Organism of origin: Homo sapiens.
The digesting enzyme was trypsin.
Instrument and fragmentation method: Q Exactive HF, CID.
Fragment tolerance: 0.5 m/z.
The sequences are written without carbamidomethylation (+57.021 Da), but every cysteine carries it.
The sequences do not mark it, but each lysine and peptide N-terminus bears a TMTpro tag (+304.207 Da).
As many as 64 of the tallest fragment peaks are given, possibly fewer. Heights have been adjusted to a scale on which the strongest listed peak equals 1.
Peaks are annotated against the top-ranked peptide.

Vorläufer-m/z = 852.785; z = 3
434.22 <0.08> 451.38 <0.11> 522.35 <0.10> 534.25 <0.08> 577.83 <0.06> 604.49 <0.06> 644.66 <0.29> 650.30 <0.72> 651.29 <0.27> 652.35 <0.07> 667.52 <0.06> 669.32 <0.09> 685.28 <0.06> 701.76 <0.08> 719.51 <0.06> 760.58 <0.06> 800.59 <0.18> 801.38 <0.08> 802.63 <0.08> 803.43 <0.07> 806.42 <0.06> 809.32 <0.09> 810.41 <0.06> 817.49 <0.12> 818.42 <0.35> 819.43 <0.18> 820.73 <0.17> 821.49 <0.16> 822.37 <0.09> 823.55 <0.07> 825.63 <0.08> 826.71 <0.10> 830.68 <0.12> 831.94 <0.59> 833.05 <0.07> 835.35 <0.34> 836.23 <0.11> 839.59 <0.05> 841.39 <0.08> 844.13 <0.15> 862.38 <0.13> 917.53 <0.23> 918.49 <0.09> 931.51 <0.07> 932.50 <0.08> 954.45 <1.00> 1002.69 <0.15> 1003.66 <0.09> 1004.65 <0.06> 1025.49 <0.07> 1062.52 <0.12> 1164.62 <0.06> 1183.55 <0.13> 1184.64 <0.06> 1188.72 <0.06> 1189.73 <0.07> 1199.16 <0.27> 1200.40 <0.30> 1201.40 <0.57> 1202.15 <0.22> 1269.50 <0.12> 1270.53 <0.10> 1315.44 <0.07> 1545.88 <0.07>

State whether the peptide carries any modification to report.
No reportable modification.

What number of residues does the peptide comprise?
Peptide length = 17 residues.

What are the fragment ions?
- y4, 818.42
- y5, 931.51
- y6, 1002.69
- y8, 1188.72
- y9^2, 644.66
- y10^2, 701.76
- y14^2, 954.45
- y16^2, 1062.52
- b1, 434.22
- b3, 650.30
- b5, 862.38
- b6, 1025.49
- b8, 1269.50
- b3+i, 651.29
- y4+i, 819.43
- y6+i, 1003.66
- b8+i, 1270.53

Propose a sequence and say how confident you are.
ETDPDYEDVSVALPNKR
Reliability: very strong, 99%

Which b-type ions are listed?
b1, b3, b5, b6 and b8.

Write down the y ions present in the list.
y4, y5, y6, y8, y9, y10, y14 and y16.

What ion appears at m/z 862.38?
Identity of m/z 862.38: b5 - the first 5 residues (ETDPD), charge 1+.

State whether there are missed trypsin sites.
1; cleavage was missed after K16.